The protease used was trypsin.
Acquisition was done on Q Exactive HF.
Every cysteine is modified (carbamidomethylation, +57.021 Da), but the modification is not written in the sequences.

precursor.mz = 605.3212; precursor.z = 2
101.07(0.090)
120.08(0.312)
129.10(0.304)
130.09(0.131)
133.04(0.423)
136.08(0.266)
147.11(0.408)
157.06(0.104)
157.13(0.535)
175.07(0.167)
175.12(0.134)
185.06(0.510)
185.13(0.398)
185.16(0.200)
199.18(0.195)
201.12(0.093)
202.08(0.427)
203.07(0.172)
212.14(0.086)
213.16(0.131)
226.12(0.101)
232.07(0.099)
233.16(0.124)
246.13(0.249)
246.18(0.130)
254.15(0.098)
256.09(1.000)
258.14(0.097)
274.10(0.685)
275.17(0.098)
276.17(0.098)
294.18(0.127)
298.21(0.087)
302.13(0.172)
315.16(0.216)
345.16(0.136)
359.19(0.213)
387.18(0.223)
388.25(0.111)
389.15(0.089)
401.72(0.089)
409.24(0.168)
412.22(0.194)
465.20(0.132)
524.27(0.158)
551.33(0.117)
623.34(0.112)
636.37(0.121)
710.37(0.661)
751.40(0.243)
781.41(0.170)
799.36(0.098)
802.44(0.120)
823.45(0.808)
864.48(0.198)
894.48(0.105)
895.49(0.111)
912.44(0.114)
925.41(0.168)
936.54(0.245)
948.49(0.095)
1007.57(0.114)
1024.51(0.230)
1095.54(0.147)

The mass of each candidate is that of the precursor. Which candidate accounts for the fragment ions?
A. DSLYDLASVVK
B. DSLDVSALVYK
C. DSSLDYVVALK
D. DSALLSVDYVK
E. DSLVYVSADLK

Answer: D
Number of matched b and y ions: 5 for A, 5 for B, 3 for C, 12 for D and 4 for E.

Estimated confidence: 0.99
Peak identities: {"129.10": "y1-H2O+", "130.09": "y1-NH3+", "136.08": "imm. Y", "147.11": "y1+", "157.13": "internal-AL-CO", "175.07": "a2+", "185.06": "b2-H2O+", "185.13": "internal-AL", "201.12": "internal-LS", "203.07": "b2+", "246.18": "y2+", "256.09": "b3-H2O+", "274.10": "b3+", "298.21": "internal-ALL", "302.13": "internal-SVD", "359.19": "a4+", "387.18": "b4+", "409.24": "y3+", "465.20": "internal-SVDY", "524.27": "y4+", "623.34": "y5+", "710.37": "y6+", "823.45": "y7+", "936.54": "y8+", "1007.57": "y9+"}